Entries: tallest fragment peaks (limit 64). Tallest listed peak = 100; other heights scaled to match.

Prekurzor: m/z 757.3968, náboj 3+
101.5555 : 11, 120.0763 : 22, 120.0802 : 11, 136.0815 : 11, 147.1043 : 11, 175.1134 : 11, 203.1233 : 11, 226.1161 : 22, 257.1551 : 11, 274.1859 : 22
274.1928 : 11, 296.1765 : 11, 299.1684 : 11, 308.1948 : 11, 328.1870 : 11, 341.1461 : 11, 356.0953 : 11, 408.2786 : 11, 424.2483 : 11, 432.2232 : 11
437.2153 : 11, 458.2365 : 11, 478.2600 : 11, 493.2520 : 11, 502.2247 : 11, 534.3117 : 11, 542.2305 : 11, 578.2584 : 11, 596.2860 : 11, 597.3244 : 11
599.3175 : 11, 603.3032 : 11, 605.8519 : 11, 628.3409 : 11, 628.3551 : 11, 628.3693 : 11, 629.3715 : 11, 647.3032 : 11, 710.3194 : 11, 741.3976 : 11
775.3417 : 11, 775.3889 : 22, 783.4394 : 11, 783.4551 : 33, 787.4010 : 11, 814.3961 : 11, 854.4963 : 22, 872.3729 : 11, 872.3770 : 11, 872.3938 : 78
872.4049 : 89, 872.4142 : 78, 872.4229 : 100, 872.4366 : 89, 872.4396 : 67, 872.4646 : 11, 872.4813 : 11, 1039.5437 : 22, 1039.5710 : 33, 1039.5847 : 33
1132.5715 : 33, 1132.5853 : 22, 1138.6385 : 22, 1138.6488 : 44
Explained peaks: 274.1859 [y2 +VR] | 647.3032 [y5 +DEE] | 872.4142 [y7 +PQ] | 493.2520 [y8^2+ +L] | 1132.5715 [y9 +F] | 308.1948 [b3 +LPP] | 783.4394 [b8] | 1039.5437 [b11 +AGQ] | 1138.6385 [b12 +V] | 120.0802 [immonium F]
Likeliest peptide: LPPLGAYAAGQVFLPQDEEVR
Conf.: fairly confident, 90%
PTMs: none | Monoisotopic mass: 2269.1743 Da | Backbone bonds with an ion: 8 of 20 | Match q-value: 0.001 | Protein: glutamate synthase (NADH) (CHLRE_13g592200v5, A0A2K3D151) | Location: 126-146 | Protein's organism: Chlamydomonas reinhardtii

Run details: Species sampled: Chlamydomonas reinhardtii. Phosphoproteomics of Chlamydomonas reinhardtii wild type and phototropin mutant cells to find kinases in the phototropin signaling pathway. Cells were dark acclimated and then exposed to blue light. Proteins were cut into peptides with trypsin. Instrument used: TripleTOF 5600.